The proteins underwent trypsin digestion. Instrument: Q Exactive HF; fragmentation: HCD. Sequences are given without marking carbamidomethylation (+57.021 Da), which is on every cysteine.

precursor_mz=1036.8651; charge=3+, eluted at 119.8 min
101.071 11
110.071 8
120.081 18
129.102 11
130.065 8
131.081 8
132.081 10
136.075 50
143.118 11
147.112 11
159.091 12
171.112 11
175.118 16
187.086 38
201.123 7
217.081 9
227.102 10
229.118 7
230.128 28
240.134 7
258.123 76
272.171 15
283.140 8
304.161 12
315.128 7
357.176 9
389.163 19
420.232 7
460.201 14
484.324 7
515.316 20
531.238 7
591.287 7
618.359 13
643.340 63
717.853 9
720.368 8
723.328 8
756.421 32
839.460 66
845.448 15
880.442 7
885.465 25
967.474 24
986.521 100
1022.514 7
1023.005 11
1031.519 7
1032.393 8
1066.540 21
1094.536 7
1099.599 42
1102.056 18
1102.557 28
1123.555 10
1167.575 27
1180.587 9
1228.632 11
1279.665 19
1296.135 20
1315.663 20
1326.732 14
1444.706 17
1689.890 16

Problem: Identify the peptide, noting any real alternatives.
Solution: GLSSDLQSGHVVVSAQVESELTELPLEER
Assignment confidence: 99%

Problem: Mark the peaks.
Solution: 175.118 y1, 304.161 y2, 643.340 y5, 756.421 y6, 885.465 y7, 986.521 y8, 1099.599 y9, 1228.632 y10, 1315.663 y11, 1444.706 y12, 171.112 b2, 460.201 b5, 1180.587 b12, 1279.665 b13, 240.134 b3-H2O, 143.118 a2, 357.176 int DLQ, 101.071 immonium Q, 110.071 immonium H

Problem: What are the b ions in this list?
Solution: b2, b5, b12 and b13.